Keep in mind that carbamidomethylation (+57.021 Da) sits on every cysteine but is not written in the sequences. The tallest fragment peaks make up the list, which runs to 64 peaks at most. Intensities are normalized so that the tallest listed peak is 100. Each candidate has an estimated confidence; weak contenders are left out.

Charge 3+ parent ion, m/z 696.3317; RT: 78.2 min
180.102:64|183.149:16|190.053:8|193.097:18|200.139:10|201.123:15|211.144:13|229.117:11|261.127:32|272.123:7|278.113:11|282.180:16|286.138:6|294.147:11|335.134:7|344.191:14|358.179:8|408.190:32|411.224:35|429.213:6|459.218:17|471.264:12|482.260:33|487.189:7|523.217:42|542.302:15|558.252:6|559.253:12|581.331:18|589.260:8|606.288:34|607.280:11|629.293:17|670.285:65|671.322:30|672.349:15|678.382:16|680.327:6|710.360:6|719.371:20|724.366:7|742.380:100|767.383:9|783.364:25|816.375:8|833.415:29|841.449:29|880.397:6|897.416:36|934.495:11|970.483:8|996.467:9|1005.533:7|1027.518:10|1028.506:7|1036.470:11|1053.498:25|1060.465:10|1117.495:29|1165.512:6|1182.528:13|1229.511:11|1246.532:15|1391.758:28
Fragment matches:
ion	m/z
int. PL-CO	183.149
int. VE-CO	201.123
int. PL	211.144
int. VE	229.117
b2+	261.127
int. AEA	272.123
int. YN	278.113
int. PLA	282.180
int. VEG	286.138
y2+	294.147
int. GYN	335.134
y3-CH4SO+	344.191
b3+	358.179
y3+	408.190
int. PLAE	411.224
int. M(+15.99)PLA	429.213
y4-CH4SO+	459.218
b4+	471.264
int. PLAEA	482.260
y4+	523.217
b5+	542.302
y9++	559.253
int. PLAEAV	581.331
y5-CH4SO+	606.288
y5+	670.285
b7-CH4SO+	678.382
y6-CH4SO+	719.371
b7-H2O+	724.366
b7+	742.380
y6+	783.364
y7-CH4SO+	833.415
b8+	841.449
y7-NH3+	880.397
y7+	897.416
b9+	970.483
b10+	1027.518
y9-CH4SO+	1053.498
y8+	1060.465
y9+	1117.495
y10-NH3+	1229.511
y10+	1246.532
Assignment: IM(+15.99)PLAEAVEGYNLFDNM(+15.99)K (99%)
Mods: oxidation on M2 and oxidation on M17
Calculated monoisotopic mass: 2085.9751 Da
Mass error: -0.9 ppm
Explained intensity: 73%
Backbone bonds with an ion: 14 of 17
Precursor neutral mass: 2085.973 Da

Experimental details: Source species: Sordaria macrospora. Experimental condition: strain: R19027 (wild type); genotype: wild type; genome: PRJNA391581; material: mycelium; time: 7 days; medium: BMM liquid medium; method: trypsin digestion, pH 8. Digestion of the proteins employed trypsin.